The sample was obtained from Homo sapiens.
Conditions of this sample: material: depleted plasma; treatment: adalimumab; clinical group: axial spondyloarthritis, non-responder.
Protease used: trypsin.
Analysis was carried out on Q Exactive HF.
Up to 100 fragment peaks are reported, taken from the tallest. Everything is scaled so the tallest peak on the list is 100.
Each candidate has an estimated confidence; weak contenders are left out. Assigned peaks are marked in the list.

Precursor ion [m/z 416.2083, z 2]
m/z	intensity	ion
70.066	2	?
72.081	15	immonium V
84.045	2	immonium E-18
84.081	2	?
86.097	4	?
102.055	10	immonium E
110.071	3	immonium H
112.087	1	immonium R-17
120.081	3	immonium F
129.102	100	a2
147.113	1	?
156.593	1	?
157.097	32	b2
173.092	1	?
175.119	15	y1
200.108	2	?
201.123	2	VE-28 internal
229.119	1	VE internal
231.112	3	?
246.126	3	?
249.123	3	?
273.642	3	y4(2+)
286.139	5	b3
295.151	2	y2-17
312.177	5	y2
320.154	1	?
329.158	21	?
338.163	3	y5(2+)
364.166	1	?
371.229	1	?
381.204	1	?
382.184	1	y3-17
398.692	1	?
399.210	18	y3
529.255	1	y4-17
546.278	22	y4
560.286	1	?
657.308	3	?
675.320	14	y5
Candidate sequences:
  GVEFSHR (98%)
Monoisotopic mass: 830.4035 Da
Precursor mass error: -1.7 ppm
Intensity explained: 83%
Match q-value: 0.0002
Source protein: Apolipoprotein B-100 (APOB, P04114)
Residues: 1861-1867
Taxon: Homo sapiens
Observed mass: 830.402 Da
Termini: one end was not made by the enzyme
Residues the ladder does not order: G1-V2